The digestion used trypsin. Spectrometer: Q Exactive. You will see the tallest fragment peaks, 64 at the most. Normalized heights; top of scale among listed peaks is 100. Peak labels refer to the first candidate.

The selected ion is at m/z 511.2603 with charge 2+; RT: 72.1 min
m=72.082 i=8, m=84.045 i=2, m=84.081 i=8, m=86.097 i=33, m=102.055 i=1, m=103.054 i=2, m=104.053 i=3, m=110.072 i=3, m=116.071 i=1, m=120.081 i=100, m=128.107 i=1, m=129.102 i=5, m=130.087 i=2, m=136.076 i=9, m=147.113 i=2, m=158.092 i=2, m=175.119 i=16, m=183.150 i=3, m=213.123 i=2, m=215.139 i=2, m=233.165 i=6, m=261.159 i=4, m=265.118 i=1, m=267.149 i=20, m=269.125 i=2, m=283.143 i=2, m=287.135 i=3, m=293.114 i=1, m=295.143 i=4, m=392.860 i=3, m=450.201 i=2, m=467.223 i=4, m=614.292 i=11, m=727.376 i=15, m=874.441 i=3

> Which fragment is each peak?
84.045 -> immonium E-18 | 86.097 -> immonium L/I | 102.055 -> immonium E | 120.081 -> immonium F | 136.076 -> immonium Y | 158.092 -> y1-17 | 175.119 -> y1 | 233.165 -> int FL-28 | 261.159 -> int FL | 265.118 -> int YE-28 | 267.149 -> a2 | 287.135 -> y2-17 | 293.114 -> int YE | 295.143 -> b2 | 450.201 -> y3-17 | 467.223 -> y3 | 614.292 -> y4 | 727.376 -> y5 | 874.441 -> y6

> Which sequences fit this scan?
FFLFYER
Probability: 99%
Runners-up: none